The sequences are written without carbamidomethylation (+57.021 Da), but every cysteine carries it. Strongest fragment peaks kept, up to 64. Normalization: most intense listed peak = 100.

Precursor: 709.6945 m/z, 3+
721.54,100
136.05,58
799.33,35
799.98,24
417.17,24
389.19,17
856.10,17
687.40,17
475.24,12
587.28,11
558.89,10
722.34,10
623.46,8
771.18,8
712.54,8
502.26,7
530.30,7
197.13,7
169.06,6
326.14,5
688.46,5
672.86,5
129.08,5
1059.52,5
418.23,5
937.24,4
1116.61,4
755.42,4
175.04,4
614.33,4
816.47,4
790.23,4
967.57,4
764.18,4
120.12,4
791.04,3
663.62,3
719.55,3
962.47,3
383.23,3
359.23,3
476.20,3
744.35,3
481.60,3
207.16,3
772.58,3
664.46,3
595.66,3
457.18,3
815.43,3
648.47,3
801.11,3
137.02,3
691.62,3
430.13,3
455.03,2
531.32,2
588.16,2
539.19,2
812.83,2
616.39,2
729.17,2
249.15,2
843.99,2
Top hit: (pyro)-QAAYIGVPVEGPFKPDHYR
Confidence in the match: 99%
Mods: cyclisation to pyroglutamate on the N-terminus
Theoretical neutral mass: 2126.0585 Da
Precursor mass error: +1.5 ppm
Intensity explained: 68%
Backbone bonds with an ion: 12 of 18
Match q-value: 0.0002
Source protein: Adenosylhomocysteinase (ahcY, A0ABU5LNU6)
Neutral mass: 2126.062 Da
Order taken from the database: Q1-Y4, P8-V9, P15-D16, H17-Y18
Labelled peaks:
721.54,100 y12++
136.05,58 Y immonium
799.33,35 y14++
799.98,24 ?
417.17,24 b4
389.19,17 a4
856.10,17 y15++
687.40,17 y5
475.24,12 y3
587.28,11 b6
558.89,10 y9++
722.34,10 ?
623.46,8 y10++
771.18,8 ?
712.54,8 ?
502.26,7 ?
530.30,7 b5
197.13,7 ?
169.06,6 ?
326.14,5 ?
688.46,5 y5 13C
672.86,5 ?
129.08,5 ?
1059.52,5 y8
418.23,5 b4 13C
937.24,4 ?
1116.61,4 y9
755.42,4 a8
175.04,4 y1
614.33,4 ?
816.47,4 ?
790.23,4 ?
967.57,4 ?
764.18,4 ?
120.12,4 F immonium
791.04,3 ?
663.62,3 ?
719.55,3 ?
962.47,3 y7
383.23,3 ?
359.23,3 ?
476.20,3 y3 13C
744.35,3 ?
481.60,3 ?
207.16,3 ?
772.58,3 ?
664.46,3 ?
595.66,3 ?
457.18,3 y3-H2O
815.43,3 y6
648.47,3 ?
801.11,3 ?
137.02,3 ?
691.62,3 ?
430.13,3 ?
455.03,2 ?
531.32,2 b5 13C
588.16,2 b6 13C
539.19,2 ?
812.83,2 ?
616.39,2 ?
729.17,2 ?
249.15,2 ?
843.99,2 ?

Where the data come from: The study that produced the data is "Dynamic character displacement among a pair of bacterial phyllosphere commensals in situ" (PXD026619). The study covers Rhizobium sp. Leaf68 and Sphingomonas sp. Leaf257. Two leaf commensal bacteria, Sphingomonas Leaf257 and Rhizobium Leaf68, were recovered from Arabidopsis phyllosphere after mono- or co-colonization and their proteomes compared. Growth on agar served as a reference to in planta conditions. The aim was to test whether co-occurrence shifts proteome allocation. Enzymatic digestion was performed using trypsin. The fragmentation method was HCD, and the measurements were made on Orbitrap Fusion. Fragment m/z values are accurate only to about 0.5.